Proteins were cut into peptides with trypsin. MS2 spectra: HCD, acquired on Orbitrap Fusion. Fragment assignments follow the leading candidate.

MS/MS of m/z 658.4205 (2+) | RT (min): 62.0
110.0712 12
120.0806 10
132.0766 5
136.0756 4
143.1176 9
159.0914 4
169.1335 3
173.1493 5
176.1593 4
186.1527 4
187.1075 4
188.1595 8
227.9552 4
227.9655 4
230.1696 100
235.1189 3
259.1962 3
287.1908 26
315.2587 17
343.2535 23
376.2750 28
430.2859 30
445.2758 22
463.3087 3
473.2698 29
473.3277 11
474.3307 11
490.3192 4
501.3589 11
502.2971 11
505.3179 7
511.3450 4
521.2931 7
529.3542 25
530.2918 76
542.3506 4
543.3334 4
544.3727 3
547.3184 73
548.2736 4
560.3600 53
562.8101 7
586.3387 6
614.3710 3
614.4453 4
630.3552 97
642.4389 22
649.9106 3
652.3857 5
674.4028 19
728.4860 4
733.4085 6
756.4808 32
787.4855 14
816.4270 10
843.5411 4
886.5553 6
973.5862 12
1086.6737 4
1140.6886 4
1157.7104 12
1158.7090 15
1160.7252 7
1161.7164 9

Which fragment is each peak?
y1 376.2750
y2 463.3087
y3 560.3600
y4 674.4028
y5 787.4855
y6 886.5553
y7 973.5862
b1 343.2535
b2 430.2859
b3 529.3542
b4 642.4389
b5 756.4808
y3-H2O 542.3506
y3-NH3 543.3334
b3-H2O 511.3450
a1 315.2587
a3 501.3589
a4 614.4453
a5 728.4860
parent-NH3^2+ 649.9106
whole tag 230.1696

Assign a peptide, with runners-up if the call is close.
* [+229.1629]-LSVLNPSK[+229.1629] | near certain, 99%

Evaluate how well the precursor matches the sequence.
Calc. m/z 658.4211, error -0.9 ppm.

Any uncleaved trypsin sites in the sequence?
Count: 0.